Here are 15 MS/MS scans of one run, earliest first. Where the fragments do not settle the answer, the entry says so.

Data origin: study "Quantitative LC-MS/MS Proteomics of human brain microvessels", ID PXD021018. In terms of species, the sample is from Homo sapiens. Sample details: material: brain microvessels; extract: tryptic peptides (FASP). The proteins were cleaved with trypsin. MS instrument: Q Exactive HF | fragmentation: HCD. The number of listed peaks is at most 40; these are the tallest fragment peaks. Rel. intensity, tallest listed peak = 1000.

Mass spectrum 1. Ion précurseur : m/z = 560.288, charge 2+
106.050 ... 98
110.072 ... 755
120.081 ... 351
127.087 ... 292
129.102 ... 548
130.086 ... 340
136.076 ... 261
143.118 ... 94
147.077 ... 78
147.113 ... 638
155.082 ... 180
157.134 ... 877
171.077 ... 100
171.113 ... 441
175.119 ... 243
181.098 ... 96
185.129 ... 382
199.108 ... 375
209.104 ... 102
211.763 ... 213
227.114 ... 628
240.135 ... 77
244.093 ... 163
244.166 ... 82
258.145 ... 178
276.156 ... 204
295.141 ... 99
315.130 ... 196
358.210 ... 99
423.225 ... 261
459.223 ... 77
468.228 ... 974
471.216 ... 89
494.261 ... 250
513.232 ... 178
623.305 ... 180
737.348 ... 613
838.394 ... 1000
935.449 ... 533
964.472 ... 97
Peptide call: LAPTNEAFEK
Estimated confidence: 0.99
Alternative assignments: none
Modifications: none
Calculated mass: 1118.5608 Da
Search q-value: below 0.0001
Protein match: Transforming growth factor-beta-induced protein ig-h3 (TGFBI, Q15582)
Residues: 278-287
Measured neutral mass: 1118.561 Da
Explained peaks: imm. F 120.081, y1-H2O 129.102, y1-NH3 130.086, y1 147.113, a2 157.134, int PT-CO 171.113, int PT-H2O 181.098, b2 185.129, int PT 199.108, int NE 244.093, y2-H2O 258.145, y2 276.156, int NEA 315.130, y3 423.225, y8-H2O²⁺ 459.223, y8²⁺ 468.228, y4 494.261, int PTNEA 513.232, y5 623.305, y6 737.348, y7 838.394, y8 935.449

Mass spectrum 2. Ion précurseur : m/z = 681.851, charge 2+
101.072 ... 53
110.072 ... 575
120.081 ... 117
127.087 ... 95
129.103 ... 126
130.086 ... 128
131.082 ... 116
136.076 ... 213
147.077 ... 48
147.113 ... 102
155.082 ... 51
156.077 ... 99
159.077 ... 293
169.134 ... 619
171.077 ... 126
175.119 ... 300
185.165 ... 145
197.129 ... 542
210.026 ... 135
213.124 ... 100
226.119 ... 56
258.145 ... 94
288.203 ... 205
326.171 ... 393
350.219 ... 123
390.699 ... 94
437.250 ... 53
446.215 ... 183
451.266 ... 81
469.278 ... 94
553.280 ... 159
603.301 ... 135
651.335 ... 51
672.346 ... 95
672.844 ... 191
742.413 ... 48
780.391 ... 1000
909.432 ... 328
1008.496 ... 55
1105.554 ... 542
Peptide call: SAVPVEPGQWHR
Estimated confidence: 0.99
Alternative assignments: none
Modifications: none
Calculated mass: 1361.6840 Da
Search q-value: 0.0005
Protein match: Agrin (AGRN, O00468)
Residues: 1445-1456
Measured neutral mass: 1361.687 Da
Explained peaks: imm. Q 101.072, imm. H 110.072, int PG-CO 127.087, a2 131.082, int PG 155.082, b2 159.077, int VP-CO 169.134, y1 175.119, int VP 197.129, b3 258.145, int PVE 326.171, y6²⁺ 390.699, y7-H2O²⁺ 446.215, y9²⁺ 553.280, precursor-H2O²⁺ 672.844, y6 780.391, y7 909.432, y8 1008.496, y9 1105.554

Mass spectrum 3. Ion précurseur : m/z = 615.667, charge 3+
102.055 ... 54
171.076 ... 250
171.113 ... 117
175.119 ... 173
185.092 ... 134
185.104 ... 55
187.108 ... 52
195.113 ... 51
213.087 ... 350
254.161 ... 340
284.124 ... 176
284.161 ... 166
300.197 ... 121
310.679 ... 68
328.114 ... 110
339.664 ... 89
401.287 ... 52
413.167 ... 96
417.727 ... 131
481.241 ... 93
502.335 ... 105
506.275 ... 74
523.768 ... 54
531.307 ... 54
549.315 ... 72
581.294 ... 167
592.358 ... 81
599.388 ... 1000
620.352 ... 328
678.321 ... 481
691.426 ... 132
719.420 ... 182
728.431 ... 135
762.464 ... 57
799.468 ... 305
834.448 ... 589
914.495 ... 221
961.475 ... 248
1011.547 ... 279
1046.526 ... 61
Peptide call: PRPPTAVDPDAEPTLLR
Estimated confidence: 0.90
Alternative assignments: none
Modifications: none
Calculated mass: 1843.9792 Da
Measured neutral mass: 1843.979 Da
Explained peaks: imm. E 102.055, int AV 171.113, y1 175.119, int DP-CO 185.092, int PP 195.113, int DP 213.087, b2 254.161, int PDA 284.124, y5²⁺ 300.197, b6²⁺ 310.679, int DPD 328.114, y3 401.287, int PDAE 413.167, b8²⁺ 417.727, y4 502.335, y9²⁺ 506.275, b10²⁺ 523.768, b5-H2O 531.307, b5 549.315, int PPTAVD 581.294, a6 592.358, y5 599.388, b6 620.352, a7 691.426, b7 719.420, y6 728.431, y7 799.468, b8 834.448, y8 914.495, y9 1011.547, b10 1046.526

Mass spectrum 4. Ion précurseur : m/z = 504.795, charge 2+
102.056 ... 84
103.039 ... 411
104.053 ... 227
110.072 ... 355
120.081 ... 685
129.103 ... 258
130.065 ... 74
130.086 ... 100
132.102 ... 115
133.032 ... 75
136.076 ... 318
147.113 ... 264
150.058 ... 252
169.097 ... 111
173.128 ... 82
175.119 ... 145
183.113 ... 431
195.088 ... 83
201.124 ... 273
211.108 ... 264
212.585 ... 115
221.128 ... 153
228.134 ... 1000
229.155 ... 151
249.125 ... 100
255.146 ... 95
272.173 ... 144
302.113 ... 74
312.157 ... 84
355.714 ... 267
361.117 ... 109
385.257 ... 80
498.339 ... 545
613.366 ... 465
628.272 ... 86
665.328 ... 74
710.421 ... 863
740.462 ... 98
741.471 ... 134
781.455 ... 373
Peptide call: LNAPDILPR
Estimated confidence: 0.99
Alternative assignments: none
Modifications: none
Calculated mass: 1007.5764 Da
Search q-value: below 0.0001
Protein match: Ras-interacting protein 1 (RASIP1, Q5U651)
Residues: 428-436
Measured neutral mass: 1007.575 Da
Explained peaks: int AP 169.097, y1 175.119, b2-NH3 211.108, b2 228.134, y2-NH3 255.146, y2 272.173, y6²⁺ 355.714, y3 385.257, y4 498.339, y5 613.366, y6 710.421, y7 781.455

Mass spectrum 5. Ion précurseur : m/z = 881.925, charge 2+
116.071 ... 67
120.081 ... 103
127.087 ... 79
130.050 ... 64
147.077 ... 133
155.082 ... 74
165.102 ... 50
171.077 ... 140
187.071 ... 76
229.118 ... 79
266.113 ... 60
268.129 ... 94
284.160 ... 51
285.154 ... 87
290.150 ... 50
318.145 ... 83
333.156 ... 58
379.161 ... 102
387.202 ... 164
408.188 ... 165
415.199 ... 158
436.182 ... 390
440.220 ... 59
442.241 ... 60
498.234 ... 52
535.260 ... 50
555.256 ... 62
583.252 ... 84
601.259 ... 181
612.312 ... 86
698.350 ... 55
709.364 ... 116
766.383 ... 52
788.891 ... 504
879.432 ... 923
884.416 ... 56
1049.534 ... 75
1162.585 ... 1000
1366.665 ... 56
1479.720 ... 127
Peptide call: EGPP(+15.99)GFP(+15.99)GLP(+15.99)GPP(+15.99)GPP(+15.99)GR
Estimated confidence: 0.70
Alternative assignments: none of these (0.30)
Measured neutral mass: 1761.835 Da
Explained peaks: imm. F 120.081, int GP-CO 127.087, int GP 155.082, int P(+15.99)G 171.077, b2 187.071, b3-H2O 266.113, int GPP(+15.99) 268.129, int P(+15.99)GL 284.160, int P(+15.99)GF 318.145, b4-H2O 379.161, int PP(+15.99)GF 415.199, b5-H2O 436.182, y9²⁺ 440.220, y4 442.241, b6-H2O 583.252, b6 601.259, y6 612.312, y7 709.364, y8 766.383, y16²⁺ 788.891, y9 879.432, b9 884.416, y11 1049.534, y12 1162.585, y14 1366.665, y15 1479.720

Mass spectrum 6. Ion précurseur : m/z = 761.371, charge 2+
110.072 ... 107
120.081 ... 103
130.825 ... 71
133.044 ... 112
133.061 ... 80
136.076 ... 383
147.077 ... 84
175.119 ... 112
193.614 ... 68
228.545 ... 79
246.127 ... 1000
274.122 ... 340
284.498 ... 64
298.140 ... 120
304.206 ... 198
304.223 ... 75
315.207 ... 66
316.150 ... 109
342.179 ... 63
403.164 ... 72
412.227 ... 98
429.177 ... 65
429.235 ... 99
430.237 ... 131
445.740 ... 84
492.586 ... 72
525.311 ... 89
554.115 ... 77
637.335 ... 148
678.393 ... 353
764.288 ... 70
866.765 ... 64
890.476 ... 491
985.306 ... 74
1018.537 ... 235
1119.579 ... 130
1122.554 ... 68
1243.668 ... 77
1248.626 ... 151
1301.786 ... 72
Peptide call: C(+57.02)IETGAPDGSFLVR
Estimated confidence: 0.90
Alternative assignments: none
Modifications: carbamidomethylation on C1
Calculated mass: 1520.7293 Da
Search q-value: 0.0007
Protein match: 1-phosphatidylinositol 4,5-bisphosphate phosphodiesterase gamma-1 (PLCG1, P19174)
Residues: 573-586
Measured neutral mass: 1520.727 Da
Explained peaks: imm. F 120.081, a1 133.044, y1 175.119, a2 246.127, b2 274.122, b3 403.164, y8²⁺ 445.740, y6 678.393, y8 890.476, y10 1018.537, y11 1119.579, y12 1248.626

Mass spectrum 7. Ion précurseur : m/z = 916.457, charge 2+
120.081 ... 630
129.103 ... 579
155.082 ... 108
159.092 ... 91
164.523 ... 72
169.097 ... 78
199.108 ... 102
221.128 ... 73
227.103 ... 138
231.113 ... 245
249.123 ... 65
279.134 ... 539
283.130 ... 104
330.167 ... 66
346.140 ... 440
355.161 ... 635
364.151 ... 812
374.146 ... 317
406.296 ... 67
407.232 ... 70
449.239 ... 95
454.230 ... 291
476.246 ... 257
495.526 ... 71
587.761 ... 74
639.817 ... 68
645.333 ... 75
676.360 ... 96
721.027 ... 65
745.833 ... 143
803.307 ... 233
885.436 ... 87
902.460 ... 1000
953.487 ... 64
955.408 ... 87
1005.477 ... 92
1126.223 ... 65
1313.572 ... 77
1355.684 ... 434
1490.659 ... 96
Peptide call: FTDLPEQVPESISNQK
Estimated confidence: 0.90
Alternative assignments: none
Modifications: none
Calculated mass: 1830.9000 Da
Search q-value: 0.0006
Protein match: Beta-1-syntrophin (SNTB1, Q13884)
Residues: 95-110
Measured neutral mass: 1830.899 Da
Explained peaks: imm. F 120.081, y1-H2O 129.103, int PE-CO 199.108, a2 221.128, int PE 227.103, b2-H2O 231.113, b2 249.123, int TDL 330.167, b3-H2O 346.140, int PEQ 355.161, b3 364.151, int PEQV 454.230, y4 476.246, y6 676.360, y8-NH3 885.436, y8 902.460, y12 1355.684

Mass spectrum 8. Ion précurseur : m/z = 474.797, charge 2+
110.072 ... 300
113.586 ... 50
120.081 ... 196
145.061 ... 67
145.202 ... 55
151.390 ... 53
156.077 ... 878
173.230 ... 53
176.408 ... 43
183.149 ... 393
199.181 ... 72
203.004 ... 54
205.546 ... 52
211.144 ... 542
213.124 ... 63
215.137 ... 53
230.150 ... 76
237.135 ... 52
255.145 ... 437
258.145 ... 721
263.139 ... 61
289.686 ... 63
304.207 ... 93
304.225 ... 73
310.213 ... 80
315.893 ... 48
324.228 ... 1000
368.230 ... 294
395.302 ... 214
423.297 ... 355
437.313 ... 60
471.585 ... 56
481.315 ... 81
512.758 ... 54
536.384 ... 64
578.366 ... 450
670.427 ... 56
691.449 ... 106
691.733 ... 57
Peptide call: SGILPILVH
Estimated confidence: 0.99
Alternative assignments: none
Modifications: none
Calculated mass: 947.5804 Da
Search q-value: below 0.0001
Protein match: Importin subunit alpha-3 (KPNA4, O00629)
Residues: 113-121
Measured neutral mass: 947.579 Da
Explained peaks: imm. H 110.072, b2 145.061, y1 156.077, int LP-CO 183.149, int LP 211.144, a3 230.150, y2-H2O 237.135, y2 255.145, b3 258.145, y5²⁺ 289.686, int ILP 324.228, y3 368.230, int PILV 423.297, int ILPI 437.313, y4 481.315, y5 578.366, y6 691.449

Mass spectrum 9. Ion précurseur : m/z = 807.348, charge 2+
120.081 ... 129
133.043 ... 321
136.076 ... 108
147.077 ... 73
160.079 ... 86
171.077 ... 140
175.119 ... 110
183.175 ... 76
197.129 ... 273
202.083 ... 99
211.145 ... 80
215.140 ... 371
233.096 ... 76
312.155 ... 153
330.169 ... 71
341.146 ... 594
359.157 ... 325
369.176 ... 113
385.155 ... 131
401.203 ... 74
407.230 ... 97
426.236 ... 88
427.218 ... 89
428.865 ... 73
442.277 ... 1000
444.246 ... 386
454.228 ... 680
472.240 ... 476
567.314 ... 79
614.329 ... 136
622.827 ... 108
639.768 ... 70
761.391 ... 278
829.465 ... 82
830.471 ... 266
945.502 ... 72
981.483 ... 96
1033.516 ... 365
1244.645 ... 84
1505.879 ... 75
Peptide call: ELC(+57.02)DDGYFGDPLGR
Estimated confidence: 0.90
Alternative assignments: none
Modifications: carbamidomethylation on C3
Calculated mass: 1612.6828 Da
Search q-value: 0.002
Protein match: Laminin subunit gamma-1 (LAMC1, P11047)
Residues: 805-818
Measured neutral mass: 1612.681 Da
Explained peaks: imm. F 120.081, imm. C(cam) 133.043, imm. Y 136.076, y1 175.119, a2 215.140, b3-H2O 385.155, y4 442.277, y6 614.329, y7 761.391, y9 981.483

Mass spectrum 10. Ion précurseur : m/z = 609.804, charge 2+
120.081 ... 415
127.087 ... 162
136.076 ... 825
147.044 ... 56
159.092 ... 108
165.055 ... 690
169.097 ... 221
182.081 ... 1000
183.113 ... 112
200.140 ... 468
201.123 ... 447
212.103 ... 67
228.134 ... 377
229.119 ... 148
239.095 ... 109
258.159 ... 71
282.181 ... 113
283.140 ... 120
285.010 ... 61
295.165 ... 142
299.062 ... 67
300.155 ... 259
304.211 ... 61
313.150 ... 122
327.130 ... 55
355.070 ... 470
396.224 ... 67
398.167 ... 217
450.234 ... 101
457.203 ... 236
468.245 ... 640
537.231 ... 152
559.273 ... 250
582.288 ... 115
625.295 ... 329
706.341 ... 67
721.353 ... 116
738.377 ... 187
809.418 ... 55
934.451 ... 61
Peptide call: NIDNPALADIY
Estimated confidence: 0.99
Alternative assignments: none
Modifications: none
Calculated mass: 1217.5928 Da
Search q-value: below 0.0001
Protein match: WD repeat-containing protein 1 (WDR1, O75083)
Residues: 44-54
Measured neutral mass: 1217.593 Da
Explained peaks: imm. Y 136.076, int PA 169.097, y1 182.081, a2 200.140, int ID-CO 201.123, int NP 212.103, b2 228.134, int ID 229.119, int PAL 282.181, int NPA 283.140, y2 295.165, int LAD 300.155, int DNP 327.130, int NPAL 396.224, int DNPA 398.167, b4 457.203, int PALAD 468.245, b5-NH3 537.231, b6 625.295, b7-NH3 721.353, b7 738.377, b8 809.418

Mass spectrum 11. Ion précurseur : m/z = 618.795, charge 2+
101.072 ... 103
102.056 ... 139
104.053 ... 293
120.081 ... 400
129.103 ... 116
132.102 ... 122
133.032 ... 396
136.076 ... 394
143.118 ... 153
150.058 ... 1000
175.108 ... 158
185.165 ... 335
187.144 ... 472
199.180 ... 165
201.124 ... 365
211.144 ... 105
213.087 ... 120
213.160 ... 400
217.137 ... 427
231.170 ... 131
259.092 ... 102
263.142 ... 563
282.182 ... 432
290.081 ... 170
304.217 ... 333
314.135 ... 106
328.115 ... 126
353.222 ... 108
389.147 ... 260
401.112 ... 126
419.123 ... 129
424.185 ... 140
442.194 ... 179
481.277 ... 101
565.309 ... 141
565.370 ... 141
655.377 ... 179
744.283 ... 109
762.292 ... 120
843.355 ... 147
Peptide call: TIEEC(+57.02)EVILM
Estimated confidence: 0.70
Alternative assignments: none of these (0.30)
Measured neutral mass: 1235.575 Da
Explained peaks: imm. E 102.056, imm. M 104.053, y1 150.058, a2 187.144, y2 263.142, int C(+57.02)EV 389.147, int EEC(+57.02)-H2O 401.112, int EEC(+57.02) 419.123, b6-H2O 744.283, b6 762.292, b7-H2O 843.355

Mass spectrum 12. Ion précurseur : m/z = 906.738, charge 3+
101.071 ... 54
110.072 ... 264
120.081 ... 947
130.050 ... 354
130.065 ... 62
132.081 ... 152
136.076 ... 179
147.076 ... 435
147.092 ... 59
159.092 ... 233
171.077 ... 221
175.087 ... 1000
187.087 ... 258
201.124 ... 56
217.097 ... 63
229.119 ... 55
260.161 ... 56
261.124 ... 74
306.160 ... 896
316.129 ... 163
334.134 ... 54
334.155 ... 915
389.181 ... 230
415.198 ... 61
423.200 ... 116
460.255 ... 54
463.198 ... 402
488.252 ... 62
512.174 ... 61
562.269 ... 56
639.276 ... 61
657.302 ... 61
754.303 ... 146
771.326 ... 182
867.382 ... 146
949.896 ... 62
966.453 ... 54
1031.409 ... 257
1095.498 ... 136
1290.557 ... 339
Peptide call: FWEVISDEHGIDPTGTYHGDSDLQ
Estimated confidence: 0.90
Alternative assignments: none
Modifications: none
Calculated mass: 2717.1882 Da
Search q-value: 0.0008
Measured neutral mass: 2717.192 Da
Explained peaks: imm. Q 101.071, imm. H 110.072, imm. F 120.081, y1-NH3 130.050, imm. Y 136.076, y1 147.076, imm. W 159.092, int IS 201.124, int EV 229.119, y2 260.161, a2 306.160, int WE 316.129, b2 334.155, int WEV 415.198, int HGID 423.200, b3 463.198, b4 562.269, int PTGTYH 657.302, y7-NH3 754.303, y7 771.326, y12 1290.557

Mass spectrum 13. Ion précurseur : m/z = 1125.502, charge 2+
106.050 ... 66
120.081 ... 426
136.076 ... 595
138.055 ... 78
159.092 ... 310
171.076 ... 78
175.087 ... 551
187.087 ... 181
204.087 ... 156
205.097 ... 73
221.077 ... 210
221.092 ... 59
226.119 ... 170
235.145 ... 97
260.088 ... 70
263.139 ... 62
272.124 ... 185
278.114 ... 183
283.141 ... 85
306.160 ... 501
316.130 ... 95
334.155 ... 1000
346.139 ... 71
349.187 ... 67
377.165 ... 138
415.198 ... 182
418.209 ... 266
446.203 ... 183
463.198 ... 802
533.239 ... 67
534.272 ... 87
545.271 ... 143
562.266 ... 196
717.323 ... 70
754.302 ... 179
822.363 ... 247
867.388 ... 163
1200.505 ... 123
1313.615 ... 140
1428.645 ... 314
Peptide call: FWEVISDEHGIDPAGGYVGDS
Estimated confidence: 0.90
Alternative assignments: none
Modifications: none
Calculated mass: 2248.9913 Da
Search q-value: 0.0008
Protein match: Tubulin beta-6 chain (TUBB6, Q9BUF5)
Residues: 20-40
Measured neutral mass: 2248.989 Da
Explained peaks: y1 106.050, imm. F 120.081, imm. Y 136.076, imm. W 159.092, y2 221.077, int GY 221.092, int PAG 226.119, int YV-CO 235.145, y3-H2O 260.088, int YV 263.139, int VGD 272.124, int GGY 278.114, int PAGG 283.141, a2 306.160, int WE 316.130, b2 334.155, y4 377.165, int WEV 415.198, int PAGGY 446.203, b3 463.198, a4 534.272, int PAGGYV 545.271, b4 562.266, y9 822.363, b11 1313.615, b12 1428.645

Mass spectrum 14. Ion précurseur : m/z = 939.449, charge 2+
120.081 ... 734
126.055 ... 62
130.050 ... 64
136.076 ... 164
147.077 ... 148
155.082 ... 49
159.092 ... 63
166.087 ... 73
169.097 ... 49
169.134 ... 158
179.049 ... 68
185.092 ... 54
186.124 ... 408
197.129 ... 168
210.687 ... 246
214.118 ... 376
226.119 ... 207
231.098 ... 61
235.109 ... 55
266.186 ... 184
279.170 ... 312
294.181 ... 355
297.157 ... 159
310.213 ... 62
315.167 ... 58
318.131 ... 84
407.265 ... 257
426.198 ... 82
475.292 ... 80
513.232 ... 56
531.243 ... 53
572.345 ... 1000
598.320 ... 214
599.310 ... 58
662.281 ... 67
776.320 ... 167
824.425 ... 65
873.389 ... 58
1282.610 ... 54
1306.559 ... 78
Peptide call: NVTESPSFSAGDNPPVLF
Estimated confidence: 0.90
Alternative assignments: none
Modifications: none
Calculated mass: 1876.8843 Da
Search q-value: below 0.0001
Protein match: Myelin-associated glycoprotein (MAG, P20916)
Residues: 541-558
Measured neutral mass: 1876.883 Da
Explained peaks: imm. F 120.081, y1 166.087, int PV-CO 169.134, int SP 185.092, a2 186.124, int PV 197.129, b2 214.118, int TE 231.098, int SF 235.109, y2 279.170, int PPV 294.181, b3-H2O 297.157, int PVL 310.213, b3 315.167, int TES 318.131, int PPVL 407.265, b4-H2O 426.198, y4 475.292, b5-H2O 513.232, b5 531.243, y5 572.345, b13 1306.559

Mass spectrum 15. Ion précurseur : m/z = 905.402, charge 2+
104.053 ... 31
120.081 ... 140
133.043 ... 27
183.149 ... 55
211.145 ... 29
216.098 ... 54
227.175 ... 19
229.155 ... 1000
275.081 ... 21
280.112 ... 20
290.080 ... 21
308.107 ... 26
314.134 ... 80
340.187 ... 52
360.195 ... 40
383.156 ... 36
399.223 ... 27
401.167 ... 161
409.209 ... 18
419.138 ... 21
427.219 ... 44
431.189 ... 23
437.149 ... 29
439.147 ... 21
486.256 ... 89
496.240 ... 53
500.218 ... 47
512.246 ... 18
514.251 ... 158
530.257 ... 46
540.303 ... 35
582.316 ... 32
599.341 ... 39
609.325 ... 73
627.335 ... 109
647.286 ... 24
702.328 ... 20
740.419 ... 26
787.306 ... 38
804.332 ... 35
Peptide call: TNTNVNC(+57.02)PIEC(+57.02)FMPL
Estimated confidence: 0.90
Alternative assignments: none
Modifications: carbamidomethylation on C7 and carbamidomethylation on C11
Calculated mass: 1808.7896 Da
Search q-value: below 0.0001
Protein match: Fibronectin (FN1, P02751)
Residues: 2452-2466
Measured neutral mass: 1808.789 Da
Explained peaks: imm. M 104.053, imm. F 120.081, imm. C(cam) 133.043, y2-H2O 211.145, b2 216.098, y2 229.155, int NC(+57.02) 275.081, int C(+57.02)F-CO 280.112, int EC(+57.02) 290.080, int C(+57.02)F 308.107, int PIE 340.187, y3 360.195, int EC(+57.02)F-H2O 419.138, b4 431.189, int EC(+57.02)F 437.149, int C(+57.02)FM 439.147, int C(+57.02)PIE 500.218, b5-H2O 512.246, b5 530.257, int PIEC(+57.02)F 647.286, b7-NH3 787.306, b7 804.332